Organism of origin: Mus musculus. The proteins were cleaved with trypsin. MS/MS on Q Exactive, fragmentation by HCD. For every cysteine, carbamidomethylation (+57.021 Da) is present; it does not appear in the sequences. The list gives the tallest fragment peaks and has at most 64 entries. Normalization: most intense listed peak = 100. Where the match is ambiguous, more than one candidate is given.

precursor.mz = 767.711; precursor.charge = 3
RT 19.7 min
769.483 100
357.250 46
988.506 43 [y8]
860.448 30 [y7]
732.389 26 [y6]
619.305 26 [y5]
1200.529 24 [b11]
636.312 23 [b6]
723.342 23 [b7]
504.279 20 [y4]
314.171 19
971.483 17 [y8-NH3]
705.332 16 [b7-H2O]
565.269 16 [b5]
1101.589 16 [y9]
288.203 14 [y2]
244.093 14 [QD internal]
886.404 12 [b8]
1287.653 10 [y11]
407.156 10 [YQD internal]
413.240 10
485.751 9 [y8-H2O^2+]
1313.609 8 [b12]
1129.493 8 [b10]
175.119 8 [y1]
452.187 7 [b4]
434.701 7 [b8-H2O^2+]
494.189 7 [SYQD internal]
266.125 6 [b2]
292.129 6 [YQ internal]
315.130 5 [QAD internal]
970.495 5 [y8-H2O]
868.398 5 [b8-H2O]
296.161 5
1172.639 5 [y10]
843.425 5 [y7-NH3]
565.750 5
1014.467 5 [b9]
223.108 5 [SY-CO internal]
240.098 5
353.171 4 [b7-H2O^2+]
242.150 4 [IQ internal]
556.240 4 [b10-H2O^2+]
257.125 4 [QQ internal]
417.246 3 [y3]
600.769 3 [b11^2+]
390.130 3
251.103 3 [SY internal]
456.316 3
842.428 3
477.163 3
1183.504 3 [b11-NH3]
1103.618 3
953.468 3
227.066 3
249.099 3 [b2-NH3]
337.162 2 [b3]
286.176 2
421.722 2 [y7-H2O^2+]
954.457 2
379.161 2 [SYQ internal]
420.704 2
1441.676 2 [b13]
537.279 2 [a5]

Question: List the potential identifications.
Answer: HQADIASYQDAIQQLDSELR
Probability correct: 0.99
Other candidates: -

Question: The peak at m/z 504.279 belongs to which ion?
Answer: m/z 504.279 is due to y4, that is, the last 4 residues (SELR), charge 1+.

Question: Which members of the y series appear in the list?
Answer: y1, y2, y3, y4, y5, y6, y7, y8, y9, y10 and y11.

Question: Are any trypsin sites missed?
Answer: The peptide contains none.

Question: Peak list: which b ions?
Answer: b2, b3, b4, b5, b6, b7, b8, b9, b10, b11, b12 and b13.